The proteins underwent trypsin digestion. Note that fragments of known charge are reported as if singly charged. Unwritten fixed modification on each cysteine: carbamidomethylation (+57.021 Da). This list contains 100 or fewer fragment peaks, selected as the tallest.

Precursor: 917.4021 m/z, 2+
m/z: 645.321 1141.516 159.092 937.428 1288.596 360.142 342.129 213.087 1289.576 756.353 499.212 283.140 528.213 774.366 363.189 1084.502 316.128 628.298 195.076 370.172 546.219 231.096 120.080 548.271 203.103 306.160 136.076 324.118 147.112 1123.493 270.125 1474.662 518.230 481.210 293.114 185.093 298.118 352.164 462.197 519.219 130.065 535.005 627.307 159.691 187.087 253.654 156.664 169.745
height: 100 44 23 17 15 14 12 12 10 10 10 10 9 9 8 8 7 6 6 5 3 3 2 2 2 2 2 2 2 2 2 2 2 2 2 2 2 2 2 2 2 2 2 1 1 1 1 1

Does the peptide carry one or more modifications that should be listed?
Modifications to report: none.

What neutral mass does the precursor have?
Take the m/z, subtract 1.00728, multiply what remains by 2, and you get 1832.790 Da.

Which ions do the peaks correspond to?
147.112 (y1 +K), 363.189 (y3 +SE), 548.271 (y5 +GQ), 645.321 (y6 +P), 774.366 (y7 +E), 937.428 (y8 +Y), 1084.502 (y9 +F), 1141.516 (y10 +G), 1288.596 (y11 +F), 1474.662 (y12 +W), 231.096 (b2 +ET), 360.142 (b3 +E), 546.219 (b4 +W), 627.307 (y6-18), 628.298 (y6-17), 756.353 (y7-18), 1123.493 (y10-18), 213.087 (b2-18), 342.129 (b3-18), 528.213 (b4-18), 203.103 (a2), 283.140 (int(PGQ)), 293.114 (int(YE)), 298.118 (int(EW-18)), 316.128 (int(EW)), 352.164 (int(FGF)), 370.172 (int(PGQS)), 499.212 (int(PGQSE)), 120.080 (Imm-F), 136.076 (Imm-Y), 159.092 (Imm-W)

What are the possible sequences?
ETEWFGFYEPGQSEK [confident]